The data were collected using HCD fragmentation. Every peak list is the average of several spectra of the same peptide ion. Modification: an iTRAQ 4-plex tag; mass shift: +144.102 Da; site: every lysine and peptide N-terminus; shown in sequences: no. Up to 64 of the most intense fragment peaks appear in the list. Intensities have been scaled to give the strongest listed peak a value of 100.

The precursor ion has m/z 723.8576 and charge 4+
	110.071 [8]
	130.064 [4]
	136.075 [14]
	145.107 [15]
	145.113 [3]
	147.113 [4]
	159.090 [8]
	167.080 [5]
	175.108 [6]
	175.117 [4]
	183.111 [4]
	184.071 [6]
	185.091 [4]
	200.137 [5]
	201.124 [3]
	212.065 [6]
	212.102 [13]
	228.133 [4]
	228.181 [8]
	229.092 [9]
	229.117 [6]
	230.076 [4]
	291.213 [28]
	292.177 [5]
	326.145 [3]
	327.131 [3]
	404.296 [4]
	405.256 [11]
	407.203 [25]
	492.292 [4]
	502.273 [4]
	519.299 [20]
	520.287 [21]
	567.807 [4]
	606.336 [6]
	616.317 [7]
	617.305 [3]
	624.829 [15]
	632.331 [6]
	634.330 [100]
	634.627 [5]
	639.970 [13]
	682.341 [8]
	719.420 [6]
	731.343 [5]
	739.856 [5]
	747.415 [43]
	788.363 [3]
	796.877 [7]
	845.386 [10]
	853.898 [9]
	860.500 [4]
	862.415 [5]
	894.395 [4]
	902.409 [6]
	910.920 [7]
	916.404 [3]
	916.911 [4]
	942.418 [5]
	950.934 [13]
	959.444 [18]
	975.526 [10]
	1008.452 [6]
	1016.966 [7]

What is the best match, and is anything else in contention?
#1 FDLNIIDPNNNDDNKNNDNNK [0.99]

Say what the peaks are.
291.21 y(1); 405.26 y(2); 519.30 y(3); 862.42 y(6); 567.81 y(7)²⁺; 624.83 y(8)²⁺; 682.34 y(9)²⁺; 739.86 y(10)²⁺; 796.88 y(11)²⁺; 853.90 y(12)²⁺; 910.92 y(13)²⁺; 959.44 y(14)²⁺; 639.97 y(14)³⁺; 1016.97 y(15)²⁺; 292.18 b(1); 407.20 b(2); 520.29 b(3); 634.33 b(4); 747.42 b(5); 860.50 b(6); 975.53 b(7); 731.34 y(5)-NH3; 845.39 y(6)-NH3; 788.36 y(11)-NH3²⁺; 902.41 y(13)-NH3²⁺; 950.93 y(14)-NH3²⁺; 1008.45 y(15)-NH3²⁺; 502.27 b(3)-H2O; 616.32 b(4)-H2O; 617.31 b(4)-NH3; 492.29 a(3); 606.34 a(4); 719.42 a(5); 200.14 int(LN-CO); 201.12 int(DL-CO); 212.10 int(PN); 228.13 int(LN); 229.09 int(NN); 229.12 int(DL); 230.08 int(ND); 326.15 int(PNN); 327.13 int(DPN); 145.11 whole tag